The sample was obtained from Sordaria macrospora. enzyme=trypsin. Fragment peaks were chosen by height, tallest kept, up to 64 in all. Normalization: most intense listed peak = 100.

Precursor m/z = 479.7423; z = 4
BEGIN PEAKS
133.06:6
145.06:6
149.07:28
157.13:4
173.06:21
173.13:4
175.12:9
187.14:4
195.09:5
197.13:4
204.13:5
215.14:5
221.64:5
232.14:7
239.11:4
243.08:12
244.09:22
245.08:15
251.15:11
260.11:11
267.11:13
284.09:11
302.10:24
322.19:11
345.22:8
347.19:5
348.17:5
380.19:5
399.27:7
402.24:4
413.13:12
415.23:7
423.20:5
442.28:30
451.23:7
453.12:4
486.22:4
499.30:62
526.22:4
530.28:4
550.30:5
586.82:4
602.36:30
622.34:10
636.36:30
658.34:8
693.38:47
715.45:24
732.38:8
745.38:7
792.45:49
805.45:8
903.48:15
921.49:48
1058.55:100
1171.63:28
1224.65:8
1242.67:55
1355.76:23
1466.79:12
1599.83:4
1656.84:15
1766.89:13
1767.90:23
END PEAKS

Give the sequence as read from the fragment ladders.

Neutral mass 1914.940 Da (precursor m/z 479.7423, 4+).

Reading the y ions from the C-terminus, with water plus a proton (19.018) as the start:
y1 175.12: +156.10 = R
y2 232.14: +57.02 = G
y3 345.22: +113.08 = L/I
y4 442.28: +97.06 = P
y5 499.30: +57.02 = G
y6 636.36: +137.06 = H
y7 693.38: +57.02 = G
y8 792.45: +99.07 = V
y9 921.49: +129.04 = E
y10 1058.55: +137.06 = H
y11 1171.63: +113.08 = L/I
y12 1242.67: +71.04 = A
y13 1355.76: +113.09 = L/I
y15 1599.83: +244.07 = a gap consistent with D + E, or M(+15.99) + P
y16 1656.84: +57.01 = G
Final y -> MH+: 259.11 = a gap consistent with C(+57.02) + V, or M + Q

Reading, N- to C-terminus: [259.11]G[244.07]LALHEVGHGPLGR (unresolved stretches are given as masses). L = Leu or Ile.

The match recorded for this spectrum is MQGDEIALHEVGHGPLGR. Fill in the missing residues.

The gap of 259.11 is MQ, calculated 259.099.
The gap of 244.07 is DE, calculated 244.070.
Peptide mass: 1914.937 Da (calculated).

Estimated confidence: very strong, 99%
Labelled peaks:
145.06,int. GD-CO
173.06,int. GD
175.12,y(1)
195.09,int. GH
221.64,y(4)^2
232.14,y(2)
239.11,int. HE-CO
243.08,b(2)-NH3
245.08,int. DE
251.15,int. LH
260.11,b(2)
267.11,int. HE
284.09,int. GDE-H2O
302.10,int. GDE
322.19,int. ALH
345.22,y(3)
347.19,y(7)^2
380.19,int. LHE
423.20,int. HEVG
442.28,y(4)
451.23,int. ALHE
499.30,y(5)
636.36,y(6)
693.38,y(7)
792.45,y(8)
903.48,y(9)-H2O
921.49,y(9)
1058.55,y(10)
1171.63,y(11)
1224.65,y(12)-H2O
1242.67,y(12)
1355.76,y(13)
1466.79,y(14)-H2O
1599.83,y(15)
1656.84,y(16)
1766.89,y(17)-H2O
1767.90,y(17)-H2O+i